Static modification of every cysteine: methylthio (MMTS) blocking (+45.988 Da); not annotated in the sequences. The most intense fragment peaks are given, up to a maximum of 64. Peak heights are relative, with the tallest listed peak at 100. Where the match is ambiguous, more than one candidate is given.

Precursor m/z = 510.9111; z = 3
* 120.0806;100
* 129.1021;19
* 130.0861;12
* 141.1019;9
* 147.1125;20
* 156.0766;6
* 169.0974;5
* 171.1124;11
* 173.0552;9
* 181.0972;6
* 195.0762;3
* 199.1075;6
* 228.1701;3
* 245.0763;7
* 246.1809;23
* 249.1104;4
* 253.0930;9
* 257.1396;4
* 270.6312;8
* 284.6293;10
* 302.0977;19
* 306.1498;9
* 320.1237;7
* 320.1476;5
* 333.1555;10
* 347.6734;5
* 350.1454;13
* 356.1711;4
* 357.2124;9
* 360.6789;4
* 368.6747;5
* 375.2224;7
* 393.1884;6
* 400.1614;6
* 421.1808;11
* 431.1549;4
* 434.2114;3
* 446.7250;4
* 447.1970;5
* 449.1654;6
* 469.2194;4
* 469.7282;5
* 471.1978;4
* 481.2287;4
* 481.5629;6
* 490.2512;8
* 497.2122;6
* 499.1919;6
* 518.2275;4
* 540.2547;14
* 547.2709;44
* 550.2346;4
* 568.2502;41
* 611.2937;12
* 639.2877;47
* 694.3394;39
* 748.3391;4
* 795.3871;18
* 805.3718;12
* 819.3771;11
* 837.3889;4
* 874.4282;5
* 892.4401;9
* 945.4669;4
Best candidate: APDHFAPTFGDEVK - secure
Modified residues: none
Formula: C70H99N17O22
Monoisotopic mass: 1529.7151 Da
Precursor error: -2.3 ppm
Share of listed intensity explained: 86%
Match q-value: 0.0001
Source protein: Clathrin light chain (AXG93_3661s1410, A0A176VMV7)
Residues the ladder does not order: A1-P2, D3-H4
Peak identities: 120.08 -> imm(F), 129.10 -> y1-H2O, 130.09 -> y1-NH3, 141.10 -> a2, 147.11 -> y1, 169.10 -> b2, 171.11 -> PT-CO internal, 173.06 -> GD internal, 181.10 -> PT-H2O internal, 199.11 -> PT internal, 228.17 -> y2-H2O, 245.08 -> DE internal, 246.18 -> y2, 253.09 -> DH internal, 284.63 -> b5^2, 302.10 -> GDE internal, 320.12 -> FGD internal, 320.15 -> b6^2, 347.67 -> y6^2, 350.15 -> PDH internal, 356.17 -> HFA internal, 357.21 -> y3-H2O, 368.67 -> b7^2, 375.22 -> y3, 393.19 -> a4, 400.16 -> DHF internal, 421.18 -> b4, 446.73 -> y8^2, 449.17 -> FGDE internal, 471.20 -> DHFA internal, 490.25 -> y4, 497.21 -> PDHF internal, 518.23 -> PTFGD internal, 540.25 -> a5, 547.27 -> y5, 550.23 -> b5-H2O, 568.25 -> b5, 611.29 -> a6, 639.29 -> b6, 694.34 -> y6, 795.39 -> y7, 819.38 -> b8-H2O, 837.39 -> b8, 874.43 -> y8-H2O, 892.44 -> y8, 945.47 -> y9-H2O

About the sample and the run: The sample comes from Marchantia polymorpha. Protein cleavage by trypsin. Instrument: Orbitrap Exploris 480, HCD.